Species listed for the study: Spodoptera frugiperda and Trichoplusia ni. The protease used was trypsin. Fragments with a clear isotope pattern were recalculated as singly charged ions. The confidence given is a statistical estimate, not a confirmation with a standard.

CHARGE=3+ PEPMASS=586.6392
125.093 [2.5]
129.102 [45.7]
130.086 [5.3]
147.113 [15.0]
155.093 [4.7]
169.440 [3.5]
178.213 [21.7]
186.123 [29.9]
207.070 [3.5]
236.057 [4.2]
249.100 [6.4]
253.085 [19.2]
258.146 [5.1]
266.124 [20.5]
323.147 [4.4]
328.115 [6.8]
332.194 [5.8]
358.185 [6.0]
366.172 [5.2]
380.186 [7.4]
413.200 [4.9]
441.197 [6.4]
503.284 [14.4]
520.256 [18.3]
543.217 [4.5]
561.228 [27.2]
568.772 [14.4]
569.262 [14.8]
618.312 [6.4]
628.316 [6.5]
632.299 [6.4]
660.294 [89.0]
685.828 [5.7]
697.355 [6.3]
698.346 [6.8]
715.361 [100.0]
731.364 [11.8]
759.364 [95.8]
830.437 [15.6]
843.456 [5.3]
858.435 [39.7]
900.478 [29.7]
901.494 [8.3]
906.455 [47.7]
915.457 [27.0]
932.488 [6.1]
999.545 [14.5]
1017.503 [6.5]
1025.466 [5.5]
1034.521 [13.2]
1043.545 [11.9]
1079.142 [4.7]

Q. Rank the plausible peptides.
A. RDDSSVVVGKPN(deam)DIQK, probability 0.99

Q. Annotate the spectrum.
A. 147.113 y1, 503.284 y4, 618.312 y5, 715.361 y6, 358.185 y6++, 843.456 y7, 900.478 y8, 999.545 y9, 561.228 b5, 660.294 b6, 759.364 b7, 380.186 b7++, 858.435 b8, 915.457 b9, 1043.545 b10, 628.316 b12++, 685.828 b13++, 129.102 y1-H2O, 130.086 y1-NH3, 258.146 y2-NH3, 697.355 y6-H2O, 698.346 y6-NH3, 543.217 b5-H2O, 632.299 a6, 731.364 a7, 830.437 a8, 186.123 GK internal, 328.115 PN(deam)D internal, 441.197 PN(deam)DI internal